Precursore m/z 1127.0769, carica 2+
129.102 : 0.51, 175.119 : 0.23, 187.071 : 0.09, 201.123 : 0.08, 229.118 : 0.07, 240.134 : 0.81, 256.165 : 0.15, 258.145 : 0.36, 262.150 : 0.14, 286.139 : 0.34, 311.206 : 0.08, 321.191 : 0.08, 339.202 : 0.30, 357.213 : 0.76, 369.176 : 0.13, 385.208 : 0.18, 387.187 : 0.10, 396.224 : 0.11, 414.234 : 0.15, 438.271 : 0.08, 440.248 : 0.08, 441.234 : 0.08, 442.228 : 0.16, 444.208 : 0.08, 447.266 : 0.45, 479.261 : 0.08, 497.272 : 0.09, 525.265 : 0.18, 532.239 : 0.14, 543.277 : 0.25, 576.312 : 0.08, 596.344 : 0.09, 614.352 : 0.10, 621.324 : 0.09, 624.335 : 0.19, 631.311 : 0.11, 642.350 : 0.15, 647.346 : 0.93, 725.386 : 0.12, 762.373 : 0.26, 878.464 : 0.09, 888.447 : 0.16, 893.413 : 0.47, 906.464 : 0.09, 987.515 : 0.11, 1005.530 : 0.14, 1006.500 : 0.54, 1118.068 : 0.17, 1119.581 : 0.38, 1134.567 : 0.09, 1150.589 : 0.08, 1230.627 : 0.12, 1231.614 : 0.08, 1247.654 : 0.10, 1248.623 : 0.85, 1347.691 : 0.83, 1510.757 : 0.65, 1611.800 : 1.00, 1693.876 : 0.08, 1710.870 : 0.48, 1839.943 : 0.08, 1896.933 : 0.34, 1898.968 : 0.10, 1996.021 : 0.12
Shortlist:
* EKVGEVTYVELLMDAEGKSR (firm)
Mods: none | Formula: C97H161N25O34S | Precursor mass error: +1.5 ppm | Cleavages seen: 17 of 19 | From protein: Heterogeneous nuclear ribonucleoprotein M (HNRNPM, P52272) | Position in protein: 93-112 | Observed mass: 2252.139 Da | Residues the ladder does not order: E1-K2, G17-K18
What each peak is: 1611.800 y14; 647.346 y6; 1248.623 y11; 1347.691 y12; 240.134 b2-18; 357.213 b3; 1510.757 y13; 1006.500 y9; 1710.870 y15; 893.413 y8; 447.266 y4; 1119.581 y10; 258.145 b2; 1896.933 y17; 286.139 VGE internal; 339.202 b3-18; 762.373 y7; 543.277 b5; 175.119 y1; 624.335 b11^2; 525.265 b5-18; 385.208 VGEV internal; 1118.068 parent-18^2; 888.447 b8-18; 642.350 b6; 414.234 b4; 262.150 y2; 1005.530 b9; 1230.627 b11-17; 725.386 b7-18; 396.224 b4-18; 987.515 b9-18; 1247.654 b11; 614.352 a6; 387.187 GEVT internal; 906.464 b8; 187.071 GE internal; 878.464 a8; 1134.567 b10; 576.312 y5; 201.123 VT internal; 229.118 EV internal

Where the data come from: The sample comes from Homo sapiens. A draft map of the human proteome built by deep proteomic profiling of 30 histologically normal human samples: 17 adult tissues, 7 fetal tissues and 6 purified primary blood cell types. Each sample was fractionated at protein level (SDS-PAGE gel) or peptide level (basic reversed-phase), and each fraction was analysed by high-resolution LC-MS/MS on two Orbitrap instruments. Experimental condition: clinical group: histologically normal; time: fetal; material: ovary; extract: basic reversed-phase peptide fractionation; method: basic reversed-phase fractionation, LTQ Orbitrap Elite; fraction: 12. Enzymatic digestion was performed using trypsin. The spectra were recorded with HCD fragmentation.